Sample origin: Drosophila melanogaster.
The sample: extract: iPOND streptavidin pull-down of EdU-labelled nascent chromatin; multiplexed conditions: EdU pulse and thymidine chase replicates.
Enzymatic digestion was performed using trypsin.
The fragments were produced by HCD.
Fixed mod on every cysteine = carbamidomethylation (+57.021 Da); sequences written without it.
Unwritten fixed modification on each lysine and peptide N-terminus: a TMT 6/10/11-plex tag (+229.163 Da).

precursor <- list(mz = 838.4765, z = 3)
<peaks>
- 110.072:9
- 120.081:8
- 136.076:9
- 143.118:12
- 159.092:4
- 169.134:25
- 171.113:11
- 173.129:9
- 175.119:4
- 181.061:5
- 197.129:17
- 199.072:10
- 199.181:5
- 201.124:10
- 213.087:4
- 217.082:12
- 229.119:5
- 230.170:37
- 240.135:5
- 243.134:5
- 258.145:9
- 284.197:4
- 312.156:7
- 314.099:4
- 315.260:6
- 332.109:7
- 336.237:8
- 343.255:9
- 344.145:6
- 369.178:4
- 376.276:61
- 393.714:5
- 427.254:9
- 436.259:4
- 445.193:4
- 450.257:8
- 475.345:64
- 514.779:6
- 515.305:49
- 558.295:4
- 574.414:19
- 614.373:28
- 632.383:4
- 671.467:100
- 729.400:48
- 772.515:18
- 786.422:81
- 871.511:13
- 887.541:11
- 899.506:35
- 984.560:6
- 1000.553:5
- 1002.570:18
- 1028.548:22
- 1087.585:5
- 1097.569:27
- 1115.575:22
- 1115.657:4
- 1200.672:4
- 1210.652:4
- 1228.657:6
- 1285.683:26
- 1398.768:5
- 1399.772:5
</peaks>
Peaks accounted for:
y4: 671.47
b6: 786.42
y2: 475.35
y1: 376.28
b3: 515.31
b5: 729.40
intact tag: 230.17
b7: 899.51
b4: 614.37
b9-H2O: 1097.57
b11: 1285.68
int(PV-CO): 169.13
b8: 1028.55
b9: 1115.58
y3: 574.41
y7: 1002.57
y5: 772.52
int(PV): 197.13
a7: 871.51
int(GI-CO): 143.12
int(ES): 217.08
y6: 887.54
int(GI): 171.11
int(ES-H2O): 199.07
int(SL): 201.12
int(SLG): 258.15
b1: 343.26
int(SL-CO): 173.13
y4++: 336.24
int(DDT): 332.11
b10: 1228.66
a1: 315.26
y7-H2O: 984.56
int(LDD): 344.15
int(IE): 243.13
a9: 1087.59
int(LD): 229.12
b12 M+1: 1399.77
b12: 1398.77
a8: 1000.55
int(SLG-H2O): 240.14
int(DDT-H2O): 314.10
a10: 1200.67
int(LGL): 284.20
b10-H2O: 1210.65
int(LDDT): 445.19
y8: 1115.66
Best candidate: IGDVDGIESLGLLDDTPVVK
Est. probability: 99%
Lower-ranked matches: none
Mods: only the fixed ones
Molecular formula: C106[13C]8H191N23[15N]2O37
Cleavages seen: 18 of 19
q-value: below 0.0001
Stretches of unproven order: G2-D3